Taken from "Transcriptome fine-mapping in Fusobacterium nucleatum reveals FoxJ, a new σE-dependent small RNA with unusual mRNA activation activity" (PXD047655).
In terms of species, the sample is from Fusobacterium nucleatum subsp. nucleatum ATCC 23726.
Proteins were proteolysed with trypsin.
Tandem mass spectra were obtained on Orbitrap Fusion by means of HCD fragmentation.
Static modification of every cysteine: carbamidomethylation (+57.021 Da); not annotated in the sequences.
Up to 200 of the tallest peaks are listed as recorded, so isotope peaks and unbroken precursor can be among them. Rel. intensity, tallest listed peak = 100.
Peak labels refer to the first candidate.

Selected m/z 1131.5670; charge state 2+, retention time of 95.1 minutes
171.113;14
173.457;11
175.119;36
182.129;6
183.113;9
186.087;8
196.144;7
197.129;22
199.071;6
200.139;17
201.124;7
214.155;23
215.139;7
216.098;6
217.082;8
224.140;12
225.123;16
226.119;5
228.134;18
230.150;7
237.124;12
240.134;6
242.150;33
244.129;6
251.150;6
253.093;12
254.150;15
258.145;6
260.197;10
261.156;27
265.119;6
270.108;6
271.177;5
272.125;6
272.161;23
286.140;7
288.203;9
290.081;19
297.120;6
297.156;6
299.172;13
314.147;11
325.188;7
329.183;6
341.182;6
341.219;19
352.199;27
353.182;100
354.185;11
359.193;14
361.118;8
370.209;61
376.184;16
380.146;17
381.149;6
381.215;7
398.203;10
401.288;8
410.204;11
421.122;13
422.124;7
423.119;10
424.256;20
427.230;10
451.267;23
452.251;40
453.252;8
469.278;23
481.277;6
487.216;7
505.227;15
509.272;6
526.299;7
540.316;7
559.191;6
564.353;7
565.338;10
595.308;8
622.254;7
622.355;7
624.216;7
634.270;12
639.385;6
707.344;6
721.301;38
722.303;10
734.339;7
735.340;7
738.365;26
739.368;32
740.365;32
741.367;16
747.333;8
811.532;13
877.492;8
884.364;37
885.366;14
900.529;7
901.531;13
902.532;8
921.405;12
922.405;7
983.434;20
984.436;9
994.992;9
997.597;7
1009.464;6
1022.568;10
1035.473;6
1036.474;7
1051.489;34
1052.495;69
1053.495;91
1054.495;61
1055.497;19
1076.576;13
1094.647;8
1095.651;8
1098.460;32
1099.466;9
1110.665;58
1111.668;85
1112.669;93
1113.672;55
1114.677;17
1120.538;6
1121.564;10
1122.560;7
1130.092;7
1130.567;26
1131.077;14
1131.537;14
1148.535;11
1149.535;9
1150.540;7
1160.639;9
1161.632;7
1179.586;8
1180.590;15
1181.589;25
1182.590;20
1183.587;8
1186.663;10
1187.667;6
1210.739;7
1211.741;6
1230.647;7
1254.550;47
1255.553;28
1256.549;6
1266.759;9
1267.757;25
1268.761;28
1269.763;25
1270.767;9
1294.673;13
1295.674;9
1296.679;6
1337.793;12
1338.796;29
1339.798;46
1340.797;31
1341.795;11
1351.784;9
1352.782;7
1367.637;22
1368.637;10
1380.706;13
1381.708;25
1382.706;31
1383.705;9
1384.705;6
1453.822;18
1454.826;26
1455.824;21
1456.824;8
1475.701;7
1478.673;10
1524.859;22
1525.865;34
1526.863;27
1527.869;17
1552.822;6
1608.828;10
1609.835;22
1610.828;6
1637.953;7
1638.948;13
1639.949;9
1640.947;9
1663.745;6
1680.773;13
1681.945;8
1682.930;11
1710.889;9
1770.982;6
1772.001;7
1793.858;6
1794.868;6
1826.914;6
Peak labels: 214.16 -> a2 | 224.14 -> b2-18 | 225.12 -> b2-17 | 242.15 -> b2 | 244.13 -> y2-17 | 261.16 -> y2 | 272.13 -> int GVD | 299.17 -> int LGQ | 314.15 -> int GQQ | 341.22 -> int LQV | 352.20 -> b3-18 | 353.18 -> b3-17 | 354.19 -> b3-17 13C | 370.21 -> b3 | 376.18 -> y3 | 380.15 -> int YSE | 381.15 -> int YSE 13C | 427.23 -> int LGQQ | 451.27 -> b4-18 | 452.25 -> b4-17 | 453.25 -> b4-17 13C | 469.28 -> b4 | 487.22 -> y4-18 | 505.23 -> y4 | 564.35 -> b5-18 | 565.34 -> b5-17 | 622.36 -> b6-17 | 634.27 -> y5 | 639.39 -> b6 | 721.30 -> y6 | 722.30 -> y6 13C | 877.49 -> b8-18 | 884.36 -> y7 | 885.37 -> y7 13C | 983.43 -> y8 | 984.44 -> y8 13C | 1098.46 -> y9 | 1099.47 -> y9 13C | 1254.55 -> y11 | 1255.55 -> y11 13C | 1256.55 -> y11 13C2 | 1367.64 -> y12 | 1368.64 -> y12 13C | 1478.67 -> y13-17 | 1663.75 -> y15-17 | 1680.77 -> y15 | 1793.86 -> y16 | 1794.87 -> y16 13C
Leading candidate: QLQVLGQQIGVDVYSEEDNK - 99%
Modified residues: none
Chemical formula: C97H156N26O36
Error: +0.8 ppm
Matched intensity: 28%
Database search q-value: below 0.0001
Organism: Fusobacterium nucleatum
Observed mass: 2261.119 Da
Residues whose order the peaks leave open: Q1-L2, G10-V11, N19-K20